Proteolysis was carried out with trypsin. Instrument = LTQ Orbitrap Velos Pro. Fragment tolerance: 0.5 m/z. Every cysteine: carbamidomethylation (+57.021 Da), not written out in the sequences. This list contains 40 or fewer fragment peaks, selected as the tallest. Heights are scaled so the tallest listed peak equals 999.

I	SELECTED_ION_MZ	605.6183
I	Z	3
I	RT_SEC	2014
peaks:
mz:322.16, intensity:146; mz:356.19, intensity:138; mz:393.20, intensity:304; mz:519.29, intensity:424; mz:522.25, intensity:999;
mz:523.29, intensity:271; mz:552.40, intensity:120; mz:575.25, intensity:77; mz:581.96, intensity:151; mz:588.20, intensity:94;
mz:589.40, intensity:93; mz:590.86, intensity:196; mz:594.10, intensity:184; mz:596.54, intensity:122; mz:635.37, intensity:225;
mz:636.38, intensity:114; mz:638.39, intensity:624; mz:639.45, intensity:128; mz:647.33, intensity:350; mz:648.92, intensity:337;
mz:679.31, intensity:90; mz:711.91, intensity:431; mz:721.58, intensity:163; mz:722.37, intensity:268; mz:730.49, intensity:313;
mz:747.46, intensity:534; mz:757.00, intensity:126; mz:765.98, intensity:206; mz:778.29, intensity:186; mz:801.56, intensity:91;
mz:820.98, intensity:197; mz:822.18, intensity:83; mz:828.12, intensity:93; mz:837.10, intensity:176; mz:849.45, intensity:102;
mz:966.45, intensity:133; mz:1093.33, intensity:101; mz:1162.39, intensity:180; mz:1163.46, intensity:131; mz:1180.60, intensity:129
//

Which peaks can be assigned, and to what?
322.16 = y2 +FR, 393.20 = y3 +A, 522.25 = y4 +E, 635.37 = y5 +I, 722.37 = y6 +S, 966.45 = y8 +DE, 648.92 = y11++ +CVA, 730.49 = y12++ +Y, 765.98 = y13++ +A, 801.56 = y14++ +A, 837.10 = y15++ +A, 356.19 = b5, 679.31 = b7 +YC, 778.29 = b8 +V, 849.45 = b9 +A, 1093.33 = b11 +DE, 1180.60 = b12 +S, 590.86 = b12++, 647.33 = b13++ +I, 711.91 = b14++ +E, 747.46 = b15++ +A, 820.98 = b16++ +F, 757.00 = y13-H2O++, 581.96 = b12-H2O++, 638.39 = b13-H2O++, 519.29 = b6 or y9++, 523.29 = y4 13C, 636.38 = y5 13C

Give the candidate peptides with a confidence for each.
AAAAAYCVADESIEAFR
Confidence in the match: 0.99

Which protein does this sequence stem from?
U0002a (Q50448), residues 178 to 194; it is shared, with other genes numbering 2.

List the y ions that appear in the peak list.
y2, y3, y4, y5, y6, y8, y11, y12, y13, y14 and y15.

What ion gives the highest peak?
The peak at m/z 522.25 is y4: the last 4 residues (EAFR), charge 1+.